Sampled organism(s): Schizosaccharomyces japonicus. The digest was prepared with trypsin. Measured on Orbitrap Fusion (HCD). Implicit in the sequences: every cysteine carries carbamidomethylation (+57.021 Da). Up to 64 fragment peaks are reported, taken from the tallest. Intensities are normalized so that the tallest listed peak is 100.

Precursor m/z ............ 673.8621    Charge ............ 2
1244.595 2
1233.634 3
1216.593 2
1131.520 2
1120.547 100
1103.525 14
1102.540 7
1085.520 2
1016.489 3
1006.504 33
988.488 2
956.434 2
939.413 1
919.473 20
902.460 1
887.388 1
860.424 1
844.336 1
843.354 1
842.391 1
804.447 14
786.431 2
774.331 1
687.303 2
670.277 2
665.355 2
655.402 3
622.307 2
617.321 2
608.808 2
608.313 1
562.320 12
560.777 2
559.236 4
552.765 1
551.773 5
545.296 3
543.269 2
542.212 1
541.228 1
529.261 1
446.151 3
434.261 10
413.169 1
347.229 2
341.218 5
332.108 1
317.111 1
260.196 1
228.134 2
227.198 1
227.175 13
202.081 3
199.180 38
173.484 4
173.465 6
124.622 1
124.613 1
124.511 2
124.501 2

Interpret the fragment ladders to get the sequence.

Precursor m/z = 673.8621, charge = 2+, neutral mass = 1345.710 Da.

y series | from C-terminus | start H2O + H+ (19.018):
y2 260.196: +241.178 = a gap consistent with K + L/I
y3 347.229: +87.033 = S
y4 434.261: +87.032 = S
y5 562.320: +128.059 = Q
y7 804.447: +242.127 = a gap consistent with E + L/I, or K + N
y8 919.473: +115.026 = D
y9 1006.504: +87.031 = S
y10 1120.547: +114.043 = N
y11 1233.634: +113.087 = L/I
Interval from the last y ion to the full peptide (MH+): 113.08 = L/I

b fragments, read from the N-terminus, starting with one proton (1.007):
b2 227.175: +226.168 = tentatively L/I + L/I
b3 341.218: +114.043 = N

From these steps alone: LLNSD{242.127}QSS{241.178}. Leu and Ile weigh the same, so both are written L.

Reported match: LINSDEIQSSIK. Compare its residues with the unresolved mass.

EI accounts for the 242.127 gap (calc. 242.127).
IK accounts for the 241.178 gap (calc. 241.179).
Calculated mass 1345.709 Da; observed 1345.710 Da.

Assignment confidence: secure
Peak identities: a2 = 199.18, NS internal = 202.08, b2 = 227.18, IN internal = 228.13, y2 = 260.20, NSD internal = 317.11, SDE internal = 332.11, b3 = 341.22, y3 = 347.23, y4 = 434.26, NSDE internal = 446.15, y5-NH3 = 545.30, y10-H2O(2+) = 551.77, y10(2+) = 560.78, y5 = 562.32, y11-H2O(2+) = 608.31, y11-NH3(2+) = 608.81, y11(2+) = 617.32, y7-H2O = 786.43, y7 = 804.45, y8 = 919.47, y9-H2O = 988.49, y9 = 1006.50, y10-H2O = 1102.54, y10-NH3 = 1103.53, y10 = 1120.55, y11 = 1233.63